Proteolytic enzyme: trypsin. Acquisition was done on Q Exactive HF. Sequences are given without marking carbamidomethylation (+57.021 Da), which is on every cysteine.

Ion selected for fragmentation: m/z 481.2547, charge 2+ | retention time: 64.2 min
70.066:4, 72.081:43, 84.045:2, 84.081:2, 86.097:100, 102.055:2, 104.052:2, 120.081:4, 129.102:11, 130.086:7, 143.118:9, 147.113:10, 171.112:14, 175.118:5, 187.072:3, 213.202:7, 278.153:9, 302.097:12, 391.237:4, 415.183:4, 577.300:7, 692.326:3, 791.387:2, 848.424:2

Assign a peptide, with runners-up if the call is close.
{"LGVDADLMK": "99%"}

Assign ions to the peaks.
{"72.081": "immonium V", "84.081": "immonium K-17", "86.097": "immonium L/I", "104.052": "immonium M", "129.102": "y1-18", "130.086": "y1-17", "143.118": "a2", "147.113": "y1", "171.112": "b2", "187.072": "int DA", "278.153": "y2", "302.097": "int DAD", "391.237": "y3", "415.183": "int DADL", "577.300": "y5", "692.326": "y6", "791.387": "y7", "848.424": "y8"}

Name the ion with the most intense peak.
m/z 86.097, ion immonium L/I, the immonium ion of leucine or isoleucine.

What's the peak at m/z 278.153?
m/z 278.153 is identified as y2, representing the last 2 residues (MK), charge 1+.

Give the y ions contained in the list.
y1, y2, y3, y5, y6, y7 and y8.